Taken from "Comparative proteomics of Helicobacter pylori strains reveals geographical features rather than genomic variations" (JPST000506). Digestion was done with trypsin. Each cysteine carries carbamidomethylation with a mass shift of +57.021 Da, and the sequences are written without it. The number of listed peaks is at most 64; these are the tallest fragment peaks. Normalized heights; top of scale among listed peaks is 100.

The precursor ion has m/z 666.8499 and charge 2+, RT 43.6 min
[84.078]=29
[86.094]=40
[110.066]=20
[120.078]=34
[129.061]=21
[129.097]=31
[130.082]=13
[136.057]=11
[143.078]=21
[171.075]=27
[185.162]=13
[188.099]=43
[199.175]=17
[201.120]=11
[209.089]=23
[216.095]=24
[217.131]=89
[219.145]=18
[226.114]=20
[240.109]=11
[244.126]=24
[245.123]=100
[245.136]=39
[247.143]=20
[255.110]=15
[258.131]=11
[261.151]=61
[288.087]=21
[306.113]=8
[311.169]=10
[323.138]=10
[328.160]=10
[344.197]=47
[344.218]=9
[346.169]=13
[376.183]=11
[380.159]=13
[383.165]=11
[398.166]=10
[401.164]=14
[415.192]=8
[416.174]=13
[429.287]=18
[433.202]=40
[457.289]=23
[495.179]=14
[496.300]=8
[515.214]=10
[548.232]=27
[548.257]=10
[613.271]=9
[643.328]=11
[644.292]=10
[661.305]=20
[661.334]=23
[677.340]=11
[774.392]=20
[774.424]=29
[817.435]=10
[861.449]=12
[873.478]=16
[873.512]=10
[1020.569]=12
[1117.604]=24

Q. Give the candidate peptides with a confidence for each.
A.
* NTPFVLLDGDNK (prob. 99%)

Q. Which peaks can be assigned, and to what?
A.
- imm K-NH3, 84.08
- imm L/I, 86.09
- imm F, 120.08
- y1-NH3, 130.08
- a2, 188.10
- b2, 216.10
- y2-NH3, 244.13
- y2, 261.15
- int TPF-H2O, 328.16
- int PFV, 344.20
- int TPF, 346.17
- y3, 376.18
- int LDGD, 401.16
- y4-H2O, 415.19
- y4-NH3, 416.17
- y4, 433.20
- y5, 548.23
- y6-H2O, 643.33
- y6-NH3, 644.29
- y6, 661.31
- y7, 774.39
- y8, 873.48
- y9, 1020.57
- y10, 1117.60

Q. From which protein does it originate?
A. Two-component sensor histidine kinase (HG562_05190, A0AAE7PFA5, Helicobacter pylori), residues 76 to 87 (other genes whose proteins hold it: 3).

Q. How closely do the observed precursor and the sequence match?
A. m/z calculated: 666.8433. Resulting error: +9.8 ppm.

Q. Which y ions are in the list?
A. y2, y3, y4, y5, y6, y7, y8, y9 and y10.

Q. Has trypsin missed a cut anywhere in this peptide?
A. No site was missed.